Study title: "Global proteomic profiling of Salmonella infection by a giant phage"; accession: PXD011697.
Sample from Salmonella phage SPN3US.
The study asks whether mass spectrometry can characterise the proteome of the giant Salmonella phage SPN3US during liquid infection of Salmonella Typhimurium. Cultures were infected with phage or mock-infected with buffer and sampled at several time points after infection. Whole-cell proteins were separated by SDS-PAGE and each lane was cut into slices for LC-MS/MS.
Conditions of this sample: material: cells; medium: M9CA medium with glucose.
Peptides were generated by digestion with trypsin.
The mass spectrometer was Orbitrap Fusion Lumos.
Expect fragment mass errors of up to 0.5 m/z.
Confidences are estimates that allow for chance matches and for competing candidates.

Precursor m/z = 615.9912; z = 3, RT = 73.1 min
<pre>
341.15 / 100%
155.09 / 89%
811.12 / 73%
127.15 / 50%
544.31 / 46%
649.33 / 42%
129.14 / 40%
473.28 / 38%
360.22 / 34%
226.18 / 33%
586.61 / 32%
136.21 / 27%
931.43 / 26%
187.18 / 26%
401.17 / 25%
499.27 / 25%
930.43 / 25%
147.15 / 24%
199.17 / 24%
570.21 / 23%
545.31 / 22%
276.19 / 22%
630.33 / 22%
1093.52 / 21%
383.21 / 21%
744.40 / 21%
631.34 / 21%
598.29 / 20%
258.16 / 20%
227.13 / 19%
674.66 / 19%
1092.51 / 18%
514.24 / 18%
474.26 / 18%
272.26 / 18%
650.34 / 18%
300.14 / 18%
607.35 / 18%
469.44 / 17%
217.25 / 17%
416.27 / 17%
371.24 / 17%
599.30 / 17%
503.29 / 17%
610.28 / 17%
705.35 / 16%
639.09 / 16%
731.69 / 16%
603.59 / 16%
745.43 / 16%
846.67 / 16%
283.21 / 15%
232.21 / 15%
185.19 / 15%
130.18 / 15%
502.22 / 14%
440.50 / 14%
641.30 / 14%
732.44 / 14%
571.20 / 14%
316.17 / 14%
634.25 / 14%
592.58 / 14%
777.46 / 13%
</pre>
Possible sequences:
* [+26.0157]-AGAGTDAAIDSLKPYLEK (fairly high, 90%)
Monoisotopic mass: 1844.9520 Da
Mass error: -0.1 ppm
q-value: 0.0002
Residues whose order the peaks leave open: A1-G2, T5-D6, I9-L12, P14-L16
Annotation: a2 at 127.15, y1-H2O at 129.14, imm(Y) at 136.21, y1 at 147.15, b2 at 155.09, b3 at 226.18, y2-H2O at 258.16, y2 at 276.19, b4 at 283.21, y3-H2O at 371.24, b6 at 499.27, b7 at 570.21, y10^2+ at 603.59, p-H2O^3+ at 610.28, y11^2+ or b14-H2O^2+ at 639.09, b8 at 641.30, y5 at 649.33, y5 M+1 at 650.34, y12^2+ at 674.66, y6 at 777.46, y15^2+ at 811.12, y16^2+ at 846.67